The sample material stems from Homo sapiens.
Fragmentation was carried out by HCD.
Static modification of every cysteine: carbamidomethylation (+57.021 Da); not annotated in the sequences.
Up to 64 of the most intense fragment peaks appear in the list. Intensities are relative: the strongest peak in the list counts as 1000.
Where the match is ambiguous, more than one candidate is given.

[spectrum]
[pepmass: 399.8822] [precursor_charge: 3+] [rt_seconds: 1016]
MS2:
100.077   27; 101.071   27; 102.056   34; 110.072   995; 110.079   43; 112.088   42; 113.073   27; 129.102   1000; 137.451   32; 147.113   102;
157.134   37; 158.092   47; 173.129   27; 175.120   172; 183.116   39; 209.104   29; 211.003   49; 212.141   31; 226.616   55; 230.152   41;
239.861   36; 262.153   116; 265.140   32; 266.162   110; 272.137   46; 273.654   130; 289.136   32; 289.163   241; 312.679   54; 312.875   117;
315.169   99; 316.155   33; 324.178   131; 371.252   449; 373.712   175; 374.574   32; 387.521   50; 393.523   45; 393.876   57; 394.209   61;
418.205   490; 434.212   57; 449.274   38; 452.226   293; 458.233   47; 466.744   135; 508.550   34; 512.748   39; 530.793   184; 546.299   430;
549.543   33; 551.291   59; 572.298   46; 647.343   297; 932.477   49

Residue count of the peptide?
10 residues long.

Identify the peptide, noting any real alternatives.
HKADVTKENR
How sure: 99%

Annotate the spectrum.
102.056	E immonium
110.072	H immonium
112.088	R-NH3 immonium
158.092	y1-NH3
175.120	y1
212.141	int TK-H2O
226.616	b4(2+)
230.152	int TK
265.140	y4-NH3(2+)
266.162	b2
272.137	y2-NH3
273.654	y4(2+)
289.163	y2
315.169	y5-H2O(2+)
324.178	y5(2+)
373.712	y6(2+)
393.876	precursor-H2O(3+)
394.209	precursor-NH3(3+)
418.205	y3
434.212	b4-H2O
452.226	b4
458.233	y8-NH3(2+)
466.744	y8(2+)
530.793	y9(2+)
546.299	y4
551.291	b5
647.343	y5
932.477	y8